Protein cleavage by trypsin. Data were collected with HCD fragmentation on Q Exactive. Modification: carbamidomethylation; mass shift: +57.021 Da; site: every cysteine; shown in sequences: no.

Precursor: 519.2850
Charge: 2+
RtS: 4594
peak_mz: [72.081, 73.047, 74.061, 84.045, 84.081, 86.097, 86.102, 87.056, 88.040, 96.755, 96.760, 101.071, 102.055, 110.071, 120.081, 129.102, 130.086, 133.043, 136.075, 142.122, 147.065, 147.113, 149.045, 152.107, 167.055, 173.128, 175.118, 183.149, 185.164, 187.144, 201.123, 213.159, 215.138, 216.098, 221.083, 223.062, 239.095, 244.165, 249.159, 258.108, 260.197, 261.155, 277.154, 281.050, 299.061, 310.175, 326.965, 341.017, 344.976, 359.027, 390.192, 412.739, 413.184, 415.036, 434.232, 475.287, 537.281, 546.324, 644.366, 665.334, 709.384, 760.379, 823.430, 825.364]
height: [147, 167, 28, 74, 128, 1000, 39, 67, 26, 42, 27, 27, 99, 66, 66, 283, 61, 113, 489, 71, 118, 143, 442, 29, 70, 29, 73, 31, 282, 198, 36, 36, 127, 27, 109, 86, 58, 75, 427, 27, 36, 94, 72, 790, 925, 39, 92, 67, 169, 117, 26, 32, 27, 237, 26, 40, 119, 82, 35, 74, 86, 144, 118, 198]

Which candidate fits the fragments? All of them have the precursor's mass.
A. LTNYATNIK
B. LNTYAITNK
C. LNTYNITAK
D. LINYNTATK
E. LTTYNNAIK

A

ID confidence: 99%
Assigned peaks:
ion	m/z
immonium T	74.061
immonium K-NH3	84.081
immonium L/I	86.097
immonium N	87.056
y1-H2O	129.102
y1-NH3	130.086
immonium Y	136.075
y1	147.113
a2	187.144
b2	215.138
y2	260.197
y4	475.287
y5	546.324
y6	709.384
y7	823.430